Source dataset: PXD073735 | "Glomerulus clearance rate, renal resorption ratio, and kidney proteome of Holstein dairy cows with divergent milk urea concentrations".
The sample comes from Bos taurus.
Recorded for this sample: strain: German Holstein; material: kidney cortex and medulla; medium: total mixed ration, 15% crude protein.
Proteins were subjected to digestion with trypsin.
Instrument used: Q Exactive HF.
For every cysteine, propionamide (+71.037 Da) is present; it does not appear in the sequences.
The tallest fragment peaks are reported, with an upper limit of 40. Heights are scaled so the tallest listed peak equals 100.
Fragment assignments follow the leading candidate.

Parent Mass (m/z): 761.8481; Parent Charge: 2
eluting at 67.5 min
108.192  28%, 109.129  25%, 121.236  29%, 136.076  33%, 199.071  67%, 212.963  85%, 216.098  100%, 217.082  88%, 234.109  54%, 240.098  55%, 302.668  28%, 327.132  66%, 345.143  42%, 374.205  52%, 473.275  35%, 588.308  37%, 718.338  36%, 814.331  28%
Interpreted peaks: 234.11 -> y2 +QS; 217.08 -> b2 +DT; 345.14 -> b3 +Q; 718.34 -> b6 +PYL; 216.10 -> y2-H2O; 199.07 -> b2-H2O; 327.13 -> b3-H2O; 374.21 -> int PYL; 473.28 -> int PYLV; 136.08 -> imm. Y
Leading candidate: DTQPYLVDDLEQS
ID confidence: 0.90
Modified residues: none
Molecular formula: C65H99N15O27
Theoretical neutral mass: 1521.6835 Da
Explained intensity: 64%
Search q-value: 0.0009
Source protein: Apoptosis-associated speck-like protein containing a CARD (PYCARD, Q8HXK9)
Location: 183-195
Species: Bos taurus
Precursor neutral mass: 1521.682 Da